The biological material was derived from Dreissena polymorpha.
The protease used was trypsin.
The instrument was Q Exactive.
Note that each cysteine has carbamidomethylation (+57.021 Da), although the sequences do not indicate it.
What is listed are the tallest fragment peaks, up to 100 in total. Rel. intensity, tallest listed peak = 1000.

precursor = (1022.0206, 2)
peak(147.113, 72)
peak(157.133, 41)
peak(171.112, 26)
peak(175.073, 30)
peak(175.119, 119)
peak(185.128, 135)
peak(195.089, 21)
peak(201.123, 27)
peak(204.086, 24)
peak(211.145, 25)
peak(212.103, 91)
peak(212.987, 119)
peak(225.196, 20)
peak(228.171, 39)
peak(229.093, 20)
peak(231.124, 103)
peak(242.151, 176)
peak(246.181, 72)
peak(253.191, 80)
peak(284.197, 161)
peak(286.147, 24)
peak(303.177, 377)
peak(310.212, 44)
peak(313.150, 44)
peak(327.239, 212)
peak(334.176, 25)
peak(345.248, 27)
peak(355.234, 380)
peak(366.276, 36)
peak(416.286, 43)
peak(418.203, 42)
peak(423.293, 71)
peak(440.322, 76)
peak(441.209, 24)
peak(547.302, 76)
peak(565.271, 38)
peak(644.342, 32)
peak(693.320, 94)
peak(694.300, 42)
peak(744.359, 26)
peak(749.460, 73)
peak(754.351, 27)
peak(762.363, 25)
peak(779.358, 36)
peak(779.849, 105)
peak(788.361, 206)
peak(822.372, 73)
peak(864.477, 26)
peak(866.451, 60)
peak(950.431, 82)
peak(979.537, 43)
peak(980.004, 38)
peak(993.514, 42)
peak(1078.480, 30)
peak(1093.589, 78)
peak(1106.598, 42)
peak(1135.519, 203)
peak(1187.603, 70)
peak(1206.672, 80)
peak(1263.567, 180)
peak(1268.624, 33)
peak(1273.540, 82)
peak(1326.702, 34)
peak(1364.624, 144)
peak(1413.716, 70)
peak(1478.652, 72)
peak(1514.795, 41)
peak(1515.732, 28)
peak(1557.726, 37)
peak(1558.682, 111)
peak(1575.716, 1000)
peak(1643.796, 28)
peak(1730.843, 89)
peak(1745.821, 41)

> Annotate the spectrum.
y(1) +R at 175.119; y(2) +Q at 303.177; y(3) +D at 418.203; y(4) +F at 565.271; y(6) +EQ at 822.372; y(7) +Q at 950.431; y(8) +Q at 1078.480; y(9) +G at 1135.519; y(11) +GA at 1263.567; y(12) +T at 1364.624; y(13) +N at 1478.652; y(14) +P at 1575.716; y(14)++ at 788.361; y(16) +GL at 1745.821; b(2) +IA at 185.128; b(4) +LG at 355.234; b(12) at 1093.589; y(2)-NH3 at 286.147; y(14)-NH3 at 1558.682; y(14)-H2O++ at 779.358; y(14)-NH3++ at 779.849; a(2) at 157.133; a(4) at 327.239; int LG at 171.112; int LP at 211.145; int PN at 212.103; int ALG at 242.151; int LGL at 284.197; int PNT at 313.150; int PNTGA at 441.209

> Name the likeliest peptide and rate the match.
IALGLPNTGAGQQEQFDQR
ID confidence: near certain

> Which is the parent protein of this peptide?
SKI-interacting protein SKIP SNW domain-containing protein (DPMN_096645, A0A9D4L9K2), residues 391 to 409.

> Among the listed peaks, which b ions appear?
b2, b4 and b12.

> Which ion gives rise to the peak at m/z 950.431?
m/z 950.431: y(7), the last 7 residues (QEQFDQR), charge 1+.